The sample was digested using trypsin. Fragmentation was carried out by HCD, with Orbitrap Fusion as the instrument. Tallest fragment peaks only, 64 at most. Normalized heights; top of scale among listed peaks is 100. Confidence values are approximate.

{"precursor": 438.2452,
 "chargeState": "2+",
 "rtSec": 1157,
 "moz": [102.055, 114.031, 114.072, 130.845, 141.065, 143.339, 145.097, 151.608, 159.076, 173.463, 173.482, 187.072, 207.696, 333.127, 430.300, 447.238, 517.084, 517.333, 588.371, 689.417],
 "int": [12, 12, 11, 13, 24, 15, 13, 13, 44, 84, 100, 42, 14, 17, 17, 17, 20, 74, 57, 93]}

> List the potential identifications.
{"GETASAVLK": 0.99}

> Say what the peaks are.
[(430.300, "y4"), (517.333, "y5 +S"), (588.371, "y6 +A"), (689.417, "y7 +T"), (187.072, "b2 +GE"), (159.076, "a2"), (102.055, "imm(E)")]

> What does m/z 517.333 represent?
Assignment for m/z 517.333: y5, i.e. the last 5 residues (SAVLK), charge 1+.

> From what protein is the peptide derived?
asparagine--tRNA ligase (nrs1, B6K2Q1), residues 260 to 268.